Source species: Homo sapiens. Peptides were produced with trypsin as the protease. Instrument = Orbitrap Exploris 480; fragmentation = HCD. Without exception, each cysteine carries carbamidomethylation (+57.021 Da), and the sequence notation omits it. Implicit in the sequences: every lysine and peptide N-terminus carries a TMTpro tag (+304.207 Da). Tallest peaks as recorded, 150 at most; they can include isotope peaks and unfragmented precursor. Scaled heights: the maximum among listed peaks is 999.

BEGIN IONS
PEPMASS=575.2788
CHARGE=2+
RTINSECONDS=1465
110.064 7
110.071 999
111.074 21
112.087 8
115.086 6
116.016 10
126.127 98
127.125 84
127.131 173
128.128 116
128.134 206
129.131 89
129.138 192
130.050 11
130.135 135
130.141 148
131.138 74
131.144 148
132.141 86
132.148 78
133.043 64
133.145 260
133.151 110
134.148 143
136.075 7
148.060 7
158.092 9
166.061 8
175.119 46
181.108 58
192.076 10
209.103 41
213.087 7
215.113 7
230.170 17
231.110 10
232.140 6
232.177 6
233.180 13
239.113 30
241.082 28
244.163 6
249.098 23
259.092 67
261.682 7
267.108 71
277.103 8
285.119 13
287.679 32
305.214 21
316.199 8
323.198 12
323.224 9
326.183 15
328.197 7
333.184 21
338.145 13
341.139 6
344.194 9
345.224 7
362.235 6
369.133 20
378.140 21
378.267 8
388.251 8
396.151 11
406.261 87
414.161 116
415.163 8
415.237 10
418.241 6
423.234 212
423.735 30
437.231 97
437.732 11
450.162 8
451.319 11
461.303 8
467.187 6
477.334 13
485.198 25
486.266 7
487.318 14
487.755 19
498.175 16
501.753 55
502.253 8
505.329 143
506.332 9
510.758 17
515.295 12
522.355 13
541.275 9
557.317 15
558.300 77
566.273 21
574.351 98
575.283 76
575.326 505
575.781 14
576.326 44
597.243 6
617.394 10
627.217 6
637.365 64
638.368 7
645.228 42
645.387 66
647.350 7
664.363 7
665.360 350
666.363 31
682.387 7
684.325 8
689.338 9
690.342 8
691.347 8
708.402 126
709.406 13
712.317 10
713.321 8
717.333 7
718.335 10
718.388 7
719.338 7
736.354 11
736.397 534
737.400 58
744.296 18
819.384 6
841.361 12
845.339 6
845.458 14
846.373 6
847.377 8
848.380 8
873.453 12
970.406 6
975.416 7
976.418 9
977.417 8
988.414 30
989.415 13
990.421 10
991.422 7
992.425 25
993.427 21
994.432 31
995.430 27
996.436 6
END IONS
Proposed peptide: TVCAHEE - firm
Mods: only the fixed ones; Calculated mass: 1148.5457 Da; Precursor mass error: -2.3 ppm; Share of listed intensity explained: 75%; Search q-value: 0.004; Source protein: Microfibrillar-associated protein 2 (MFAP2, P55001); Species: Homo sapiens; Peptide ends: one end was not made by the enzyme
Explained peaks: 148.060 = y1; 277.103 = y2; 414.161 = y3; 485.198 = y4; 645.228 = y5; 744.296 = y6; 406.261 = b1; 505.329 = b2; 665.360 = b3; 736.397 = b4; 873.453 = b5; 437.231 = b5++; 501.753 = b6++; 130.050 = y1-H2O; 259.092 = y2-H2O; 396.151 = y3-H2O; 467.187 = y4-H2O; 627.217 = y5-H2O; 487.318 = b2-H2O; 647.350 = b3-H2O; 718.388 = b4-H2O; 378.267 = a1; 477.334 = a2; 637.365 = a3; 708.402 = a4; 845.458 = a5; 566.273 = precursor-H2O++; 575.283 = precursor++; 181.108 = int. AH-CO; 209.103 = int. AH; 239.113 = int. HE-CO; 249.098 = int. HE-H2O; 267.108 = int. HE; 338.145 = int. AHE; 369.133 = int. CAH; 498.175 = int. CAHE; 110.071 = Imm-H; 133.043 = Imm-C(cam); 305.214 = whole tag; 126.127 = tag reporter; 127.125 = tag reporter; 127.131 = tag reporter; 128.128 = tag reporter; 128.134 = tag reporter; 129.131 = tag reporter; 129.138 = tag reporter; 130.135 = tag reporter; 130.141 = tag reporter; 131.138 = tag reporter; 131.144 = tag reporter; 132.141 = tag reporter; 132.148 = tag reporter; 133.145 = tag reporter; 133.151 = tag reporter; 134.148 = tag reporter; 111.074 = Imm-H isotope; 415.163 = y3 isotope; 437.732 = b5++ isotope; 502.253 = b6++ isotope; 506.332 = b2 isotope; 575.781 = precursor++ isotope; 638.368 = a3 isotope; 666.363 = b3 isotope; 709.406 = a4 isotope; 737.400 = b4 isotope